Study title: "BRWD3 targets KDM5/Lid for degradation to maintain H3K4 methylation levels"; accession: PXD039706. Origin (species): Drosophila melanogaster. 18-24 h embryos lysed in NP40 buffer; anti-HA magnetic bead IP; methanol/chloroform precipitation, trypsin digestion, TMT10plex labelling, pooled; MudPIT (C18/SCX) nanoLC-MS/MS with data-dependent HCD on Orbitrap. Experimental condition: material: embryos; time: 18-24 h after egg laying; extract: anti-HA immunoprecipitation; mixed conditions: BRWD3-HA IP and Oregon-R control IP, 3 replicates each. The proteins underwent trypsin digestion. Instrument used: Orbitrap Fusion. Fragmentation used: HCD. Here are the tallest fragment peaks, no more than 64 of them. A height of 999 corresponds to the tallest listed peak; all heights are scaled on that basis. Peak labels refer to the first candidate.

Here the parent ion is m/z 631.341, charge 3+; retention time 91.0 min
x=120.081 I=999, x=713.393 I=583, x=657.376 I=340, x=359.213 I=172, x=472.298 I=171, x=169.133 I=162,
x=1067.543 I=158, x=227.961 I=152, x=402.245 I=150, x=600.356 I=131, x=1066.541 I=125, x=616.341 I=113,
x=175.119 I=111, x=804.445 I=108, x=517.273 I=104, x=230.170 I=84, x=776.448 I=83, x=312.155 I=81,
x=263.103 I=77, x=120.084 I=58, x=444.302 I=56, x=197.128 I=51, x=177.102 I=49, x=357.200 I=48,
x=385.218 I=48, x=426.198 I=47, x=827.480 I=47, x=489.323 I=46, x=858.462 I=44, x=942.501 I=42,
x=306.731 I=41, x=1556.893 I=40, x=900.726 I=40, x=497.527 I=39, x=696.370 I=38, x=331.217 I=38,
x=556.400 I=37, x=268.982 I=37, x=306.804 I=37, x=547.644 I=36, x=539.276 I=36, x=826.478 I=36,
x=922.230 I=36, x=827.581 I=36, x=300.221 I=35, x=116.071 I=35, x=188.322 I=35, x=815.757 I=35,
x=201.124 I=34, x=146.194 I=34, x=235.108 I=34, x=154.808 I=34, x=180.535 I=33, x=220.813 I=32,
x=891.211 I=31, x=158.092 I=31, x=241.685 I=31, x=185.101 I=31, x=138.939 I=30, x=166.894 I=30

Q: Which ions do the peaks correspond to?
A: 175.12 (y1 +R), 402.25 (y3 +NL), 517.27 (y4 +D), 616.34 (y5 +V), 713.39 (y6 +P), 357.20 (y6(2+)), 826.48 (y7 +I), 359.21 (b1 +(tmt)-E), 472.30 (b2 +I), 600.36 (b3 +Q), 657.38 (b4 +G), 804.45 (b5 +F), 1066.54 (b7 +FD), 158.09 (y1-NH3), 385.22 (y3-NH3), 696.37 (y6-NH3), 331.22 (a1), 444.30 (a2), 776.45 (a5), 169.13 (int. PV-CO), 197.13 (int. PV), 235.11 (int. FD-CO), 263.10 (int. FD), 312.16 (int. PVD), 426.20 (int. PVDN), 120.08 (imm F), 230.17 (intact tag), 1067.54 (b7 M+1)

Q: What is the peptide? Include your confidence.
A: (tmt)-EIQGFFDIPVDNLR
Confidence: confident, 99%

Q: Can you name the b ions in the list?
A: b1, b2, b3, b4, b5 and b7.

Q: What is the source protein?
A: GH23275p (Dmel\CG2246, Q9VA53), residues 157 to 170.

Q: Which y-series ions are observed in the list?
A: y1, y3, y4, y5, y6 and y7.